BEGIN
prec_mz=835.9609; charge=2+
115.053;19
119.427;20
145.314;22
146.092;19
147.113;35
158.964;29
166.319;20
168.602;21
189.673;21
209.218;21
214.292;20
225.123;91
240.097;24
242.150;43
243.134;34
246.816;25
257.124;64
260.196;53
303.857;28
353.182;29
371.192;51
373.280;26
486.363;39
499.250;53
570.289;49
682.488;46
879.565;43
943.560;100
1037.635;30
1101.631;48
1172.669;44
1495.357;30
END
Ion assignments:
ion	m/z
y1 +K	147.113
y2 +L	260.196
y3 +I	373.280
y4 +L	486.363
y6 +PV	682.488
y9 +GGM(ox)	943.560
y11 +SA	1101.631
y12 +A	1172.669
b2 +(ac)-SI	243.134
b3 +Q	371.192
b4 +Q	499.250
b5 +A	570.289
y9-CH4SO	879.565
y11-CH4SO	1037.635
b2-H2O	225.123
b3-H2O	353.182
int. IQ	242.150
int. QQ	257.124
Rank 1: (ac)-SIQQASAGGM(ox)PVLILK - very high, 99%
Elemental formula: C73H127N19O23S | Error: -0.0 ppm | Matched intensity: 73% | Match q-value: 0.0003 | Organism: Nitrososphaera viennensis

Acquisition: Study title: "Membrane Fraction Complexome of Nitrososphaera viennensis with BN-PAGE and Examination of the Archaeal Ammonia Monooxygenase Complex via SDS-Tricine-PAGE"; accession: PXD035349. Source species: Nitrososphaera viennensis EN76. Recorded for this sample: strain: EN76; material: membrane fraction; medium: freshwater medium with ammonium chloride and pyruvate; setting: continuous bioreactor culture; extract: n-dodecyl-beta-D-maltoside solubilised membrane proteins, gel bands. Protein cleavage by trypsin. The mass spectrometer used for acquisition was Q Exactive HF. Where isotope peaks gave a fragment's charge, it was converted to its singly charged m/z.